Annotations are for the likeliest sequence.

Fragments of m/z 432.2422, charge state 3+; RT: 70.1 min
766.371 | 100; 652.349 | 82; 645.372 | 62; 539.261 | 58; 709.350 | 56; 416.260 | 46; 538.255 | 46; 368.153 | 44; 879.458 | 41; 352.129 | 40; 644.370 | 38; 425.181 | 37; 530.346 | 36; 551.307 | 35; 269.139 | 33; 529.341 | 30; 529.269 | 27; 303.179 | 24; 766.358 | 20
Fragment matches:
303.18: y2
416.26: y3
529.34: y4
644.37: y5
368.15: b3
425.18: b4
538.26: b5
766.37: b7
879.46: b8
Candidate peptides:
  THEGLLDILQR | 99%
Modifications: none
Theoretical neutral mass: 1293.7041 Da
Neutral mass: 1293.705 Da
Stretches of unproven order: T1-E3, Q10-R11

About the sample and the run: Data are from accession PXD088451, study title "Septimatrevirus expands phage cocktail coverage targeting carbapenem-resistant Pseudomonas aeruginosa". Septimatrevirus and Pbunavirus phages were isolated and characterized for host range against carbapenem-resistant Pseudomonas aeruginosa, cytotoxicity and cocktail stability. Proteomics was used to characterize a purified phage preparation (virion proteins); a single run is deposited. The digesting enzyme was trypsin. MS used: timsTOF HT.